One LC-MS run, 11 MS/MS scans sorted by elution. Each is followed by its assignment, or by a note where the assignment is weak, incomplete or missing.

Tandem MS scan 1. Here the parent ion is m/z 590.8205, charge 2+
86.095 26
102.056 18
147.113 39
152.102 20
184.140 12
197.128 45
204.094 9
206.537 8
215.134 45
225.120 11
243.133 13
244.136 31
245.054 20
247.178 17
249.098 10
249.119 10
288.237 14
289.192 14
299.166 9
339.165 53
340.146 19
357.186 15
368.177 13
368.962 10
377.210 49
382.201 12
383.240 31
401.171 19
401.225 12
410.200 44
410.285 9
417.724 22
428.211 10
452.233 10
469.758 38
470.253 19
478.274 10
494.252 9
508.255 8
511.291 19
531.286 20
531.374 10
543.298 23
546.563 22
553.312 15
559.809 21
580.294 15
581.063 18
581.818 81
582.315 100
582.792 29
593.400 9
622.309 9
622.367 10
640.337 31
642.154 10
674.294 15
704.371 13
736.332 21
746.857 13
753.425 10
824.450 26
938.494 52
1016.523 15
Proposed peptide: EINALEQHVK [99%]
PTMs: none
Chemical formula: C51H85N15O17
Precursor mass error: +1.4 ppm
Intensity explained: 53%
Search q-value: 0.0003
Peaks accounted for: parent-NH3++ = 582.32 | parent-H2O++ = 581.82 | b3-H2O = 339.17 | y8 = 938.49 | y6++ = 377.21 | a2 = 215.13 | b4-H2O = 410.20 | y1 = 147.11 | y8++ = 469.76 | y3 = 383.24 | y5 = 640.34 | y7 = 824.45 | imm L/I = 86.10 | y4 = 511.29 | b3-NH3 = 340.15 | a1 = 102.06 | b9-H2O = 1016.52 | b2 = 243.13 | b2-H2O = 225.12 | b4 = 428.21 | y6 = 753.43

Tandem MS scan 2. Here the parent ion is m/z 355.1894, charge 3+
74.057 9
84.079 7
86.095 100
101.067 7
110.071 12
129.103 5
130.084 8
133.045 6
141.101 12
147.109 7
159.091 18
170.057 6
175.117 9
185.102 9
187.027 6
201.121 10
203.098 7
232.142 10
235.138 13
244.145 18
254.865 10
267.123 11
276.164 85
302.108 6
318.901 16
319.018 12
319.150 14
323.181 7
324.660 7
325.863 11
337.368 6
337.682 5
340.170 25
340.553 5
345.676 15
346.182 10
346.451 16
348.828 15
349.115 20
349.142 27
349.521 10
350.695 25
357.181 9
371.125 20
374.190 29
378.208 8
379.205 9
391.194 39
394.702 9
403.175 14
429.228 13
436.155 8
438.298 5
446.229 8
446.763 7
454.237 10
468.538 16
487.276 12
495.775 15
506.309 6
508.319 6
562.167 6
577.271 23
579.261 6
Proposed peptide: HVHLWDTR [90%]
PTMs: none
Chemical formula: C48H70N16O12
Precursor mass error: +9.8 ppm
Intensity explained: 42%
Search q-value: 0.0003
Peaks accounted for: imm L/I = 86.10 | y2 = 276.16 | y3 = 391.19 | b3 = 374.19 | y4 = 577.27 | imm W = 159.09 | b4++ = 244.15 | y5++ = 345.68 | b4-H2O++ = 235.14 | b4 = 487.28 | imm H = 110.07 | y1 = 175.12 | b6++ = 394.70

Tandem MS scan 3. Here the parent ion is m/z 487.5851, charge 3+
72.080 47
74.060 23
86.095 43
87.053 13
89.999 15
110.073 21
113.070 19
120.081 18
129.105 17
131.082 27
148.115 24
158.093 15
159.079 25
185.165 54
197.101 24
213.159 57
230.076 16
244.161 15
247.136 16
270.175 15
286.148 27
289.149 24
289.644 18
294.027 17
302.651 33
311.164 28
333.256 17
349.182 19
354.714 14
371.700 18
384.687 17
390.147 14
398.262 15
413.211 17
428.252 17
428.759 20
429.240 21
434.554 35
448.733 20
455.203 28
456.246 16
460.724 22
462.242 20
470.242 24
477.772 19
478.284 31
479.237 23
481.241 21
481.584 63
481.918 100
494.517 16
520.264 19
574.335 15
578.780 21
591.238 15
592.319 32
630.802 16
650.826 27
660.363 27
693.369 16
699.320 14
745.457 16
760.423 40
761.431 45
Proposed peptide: unassigned

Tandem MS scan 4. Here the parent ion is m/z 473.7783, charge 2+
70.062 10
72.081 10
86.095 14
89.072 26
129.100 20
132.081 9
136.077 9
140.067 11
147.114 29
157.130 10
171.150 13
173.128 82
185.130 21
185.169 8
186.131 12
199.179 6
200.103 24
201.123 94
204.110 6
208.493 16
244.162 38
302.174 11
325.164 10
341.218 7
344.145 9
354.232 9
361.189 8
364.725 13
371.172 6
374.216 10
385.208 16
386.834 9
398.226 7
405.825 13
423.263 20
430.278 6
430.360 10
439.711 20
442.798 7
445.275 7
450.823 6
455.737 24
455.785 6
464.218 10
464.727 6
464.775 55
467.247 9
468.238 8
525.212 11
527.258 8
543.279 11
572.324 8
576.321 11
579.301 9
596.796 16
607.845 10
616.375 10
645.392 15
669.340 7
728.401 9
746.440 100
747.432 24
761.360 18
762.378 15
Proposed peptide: SLTTVQGLK [25%]
Peaks accounted for: y7 = 746.44 | b2 = 201.12 | a2 = 173.13 | parent-H2O++ = 464.78 | y1 = 147.11 | y1-H2O = 129.10 | b4-H2O = 385.21 | y6 = 645.39 | imm L/I = 86.10 | b3 = 302.17 | imm V = 72.08 | y4 = 445.28

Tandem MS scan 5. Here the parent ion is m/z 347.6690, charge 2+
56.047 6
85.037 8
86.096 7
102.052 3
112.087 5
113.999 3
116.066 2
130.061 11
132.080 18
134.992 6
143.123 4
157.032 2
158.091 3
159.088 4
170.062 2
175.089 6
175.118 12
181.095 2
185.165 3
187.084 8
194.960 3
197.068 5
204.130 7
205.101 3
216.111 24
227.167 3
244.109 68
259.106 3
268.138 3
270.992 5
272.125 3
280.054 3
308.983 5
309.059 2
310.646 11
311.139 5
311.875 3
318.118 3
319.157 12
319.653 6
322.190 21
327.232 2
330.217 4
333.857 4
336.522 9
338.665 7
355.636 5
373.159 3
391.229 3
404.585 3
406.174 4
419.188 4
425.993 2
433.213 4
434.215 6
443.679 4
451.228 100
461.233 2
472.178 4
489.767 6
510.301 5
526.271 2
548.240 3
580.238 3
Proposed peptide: no peptide assigned

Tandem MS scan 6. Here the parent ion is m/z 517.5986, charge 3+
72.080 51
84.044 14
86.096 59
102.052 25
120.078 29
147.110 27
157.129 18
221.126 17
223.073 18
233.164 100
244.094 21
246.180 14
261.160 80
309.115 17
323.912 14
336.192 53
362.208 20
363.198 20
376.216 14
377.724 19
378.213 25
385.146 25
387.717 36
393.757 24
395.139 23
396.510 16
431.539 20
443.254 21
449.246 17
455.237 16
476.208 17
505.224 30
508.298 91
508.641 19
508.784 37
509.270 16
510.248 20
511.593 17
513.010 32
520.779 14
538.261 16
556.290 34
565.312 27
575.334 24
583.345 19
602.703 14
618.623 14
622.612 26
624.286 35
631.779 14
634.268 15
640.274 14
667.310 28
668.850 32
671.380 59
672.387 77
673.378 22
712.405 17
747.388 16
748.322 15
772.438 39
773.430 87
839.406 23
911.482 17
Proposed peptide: no reliable match

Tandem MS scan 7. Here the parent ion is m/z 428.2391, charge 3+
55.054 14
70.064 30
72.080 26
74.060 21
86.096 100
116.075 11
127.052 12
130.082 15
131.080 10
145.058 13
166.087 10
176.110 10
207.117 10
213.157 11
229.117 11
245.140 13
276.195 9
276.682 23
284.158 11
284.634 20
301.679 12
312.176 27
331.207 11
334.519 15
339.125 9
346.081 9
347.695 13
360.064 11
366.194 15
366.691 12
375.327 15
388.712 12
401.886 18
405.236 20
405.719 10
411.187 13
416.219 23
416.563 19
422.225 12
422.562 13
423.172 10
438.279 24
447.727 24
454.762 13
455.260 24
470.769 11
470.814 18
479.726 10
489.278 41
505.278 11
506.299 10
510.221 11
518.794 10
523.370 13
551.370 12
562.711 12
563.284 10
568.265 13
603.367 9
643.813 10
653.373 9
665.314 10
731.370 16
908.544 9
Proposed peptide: IDGGPQILSAGVR [85%]
PTMs: none
Chemical formula: C55H95N17O18
Precursor mass error: -6.7 ppm
Intensity explained: 28%
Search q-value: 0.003
Peaks accounted for: imm L/I = 86.10 | y5 = 489.28 | imm P = 70.06 | imm V = 72.08 | b6 = 568.27 | y5++ = 245.14 | parent-NH3+++ = 422.56 | y6++ = 301.68 | b2 = 229.12 | y3 = 331.21 | y11-H2O++ = 518.79

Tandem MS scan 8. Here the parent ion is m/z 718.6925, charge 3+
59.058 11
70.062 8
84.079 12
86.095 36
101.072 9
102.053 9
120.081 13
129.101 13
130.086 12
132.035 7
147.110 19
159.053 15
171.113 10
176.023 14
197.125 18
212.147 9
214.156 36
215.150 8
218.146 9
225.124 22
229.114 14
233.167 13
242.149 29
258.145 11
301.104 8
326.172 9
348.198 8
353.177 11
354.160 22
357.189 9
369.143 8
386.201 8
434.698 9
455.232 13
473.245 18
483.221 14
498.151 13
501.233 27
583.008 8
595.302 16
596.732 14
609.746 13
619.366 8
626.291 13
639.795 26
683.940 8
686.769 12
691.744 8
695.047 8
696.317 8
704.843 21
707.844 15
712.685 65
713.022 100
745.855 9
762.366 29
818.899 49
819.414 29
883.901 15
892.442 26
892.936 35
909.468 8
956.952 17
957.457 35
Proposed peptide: QLEFIDIQEEYVKDEQK [90%]
PTMs: none
Chemical formula: C96H148N22O34
Precursor mass error: +1.3 ppm
Intensity explained: 65%
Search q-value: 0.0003
Peaks accounted for: parent-NH3+++ = 713.02 | parent-H2O+++ = 712.69 | y13++ = 818.90 | imm L/I = 86.10 | a2 = 214.16 | y15++ isotope = 957.46 | y14++ isotope = 892.94 | y12++ = 762.37 | b2 = 242.15 | b4-NH3 = 501.23 | y14++ = 892.44 | y10-NH3++ = 639.80 | b2-NH3 = 225.12 | b3-NH3 = 354.16 | y11++ = 704.84 | y1 = 147.11 | y15++ = 956.95 | int ID = 229.11 | imm F = 120.08 | y1-H2O = 129.10 | y7++ = 455.23 | y1-NH3 = 130.09 | imm K-NH3 = 84.08 | y2-NH3 = 258.15 | b3-H2O = 353.18 | a1 = 101.07 | imm E = 102.05 | y3-H2O = 386.20 | y7 = 909.47

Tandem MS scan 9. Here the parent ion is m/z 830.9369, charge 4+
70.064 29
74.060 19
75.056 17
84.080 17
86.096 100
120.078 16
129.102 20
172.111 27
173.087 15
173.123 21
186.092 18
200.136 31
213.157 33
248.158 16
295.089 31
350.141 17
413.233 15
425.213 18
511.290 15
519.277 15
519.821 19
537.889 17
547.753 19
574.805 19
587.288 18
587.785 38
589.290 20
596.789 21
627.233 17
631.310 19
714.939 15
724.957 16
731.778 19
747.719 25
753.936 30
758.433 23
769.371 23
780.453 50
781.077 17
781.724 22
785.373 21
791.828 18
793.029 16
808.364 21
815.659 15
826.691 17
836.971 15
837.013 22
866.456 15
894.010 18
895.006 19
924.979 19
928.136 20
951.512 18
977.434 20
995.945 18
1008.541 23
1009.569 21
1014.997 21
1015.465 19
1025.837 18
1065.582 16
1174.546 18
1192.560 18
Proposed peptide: no confident match

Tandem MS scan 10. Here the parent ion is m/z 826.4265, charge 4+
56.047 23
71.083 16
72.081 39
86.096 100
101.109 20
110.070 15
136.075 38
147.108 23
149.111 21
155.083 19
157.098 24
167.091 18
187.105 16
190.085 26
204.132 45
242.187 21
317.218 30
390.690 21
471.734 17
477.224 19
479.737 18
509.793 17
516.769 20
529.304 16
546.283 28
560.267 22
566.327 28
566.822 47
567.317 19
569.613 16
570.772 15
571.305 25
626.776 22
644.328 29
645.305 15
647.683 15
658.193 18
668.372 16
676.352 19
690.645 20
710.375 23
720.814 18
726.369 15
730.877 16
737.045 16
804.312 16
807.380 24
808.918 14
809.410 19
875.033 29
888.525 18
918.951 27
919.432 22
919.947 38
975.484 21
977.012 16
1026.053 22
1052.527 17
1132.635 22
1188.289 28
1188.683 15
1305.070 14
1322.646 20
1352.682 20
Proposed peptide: none found

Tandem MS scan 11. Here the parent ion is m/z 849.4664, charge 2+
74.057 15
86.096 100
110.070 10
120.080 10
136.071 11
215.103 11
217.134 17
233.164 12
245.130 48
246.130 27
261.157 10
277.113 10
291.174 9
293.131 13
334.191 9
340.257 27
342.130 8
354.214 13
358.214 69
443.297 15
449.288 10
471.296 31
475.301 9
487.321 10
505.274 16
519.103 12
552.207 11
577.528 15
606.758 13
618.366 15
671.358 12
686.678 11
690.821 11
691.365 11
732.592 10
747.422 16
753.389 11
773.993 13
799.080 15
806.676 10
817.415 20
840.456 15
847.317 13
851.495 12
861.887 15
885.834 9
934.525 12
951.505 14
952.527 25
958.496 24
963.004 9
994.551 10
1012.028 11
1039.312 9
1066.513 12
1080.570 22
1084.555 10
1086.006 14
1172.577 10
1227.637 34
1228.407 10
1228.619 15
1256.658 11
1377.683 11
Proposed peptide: MLLLFETPAGFALFK [55%]
Peaks accounted for: imm L/I = 86.10 | b3 = 358.21 | b2 = 245.13 | y11 = 1227.64 | b4 = 471.30 | int LLL = 340.26 | y10 = 1080.57 | a2 = 217.13 | parent-H2O++ = 840.46 | b5 = 618.37 | imm F = 120.08

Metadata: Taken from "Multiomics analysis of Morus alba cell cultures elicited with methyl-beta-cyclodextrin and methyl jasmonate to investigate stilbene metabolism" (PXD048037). Species of origin: Morus alba. Experimental condition: material: suspension culture cells; extract: total protein, phenol extraction, tryptic digest; treatment: control (unelicited); time: 72 h. Digested with trypsin. MS2 spectra: CID, acquired on 6550 iFunnel Q-TOF LC/MS.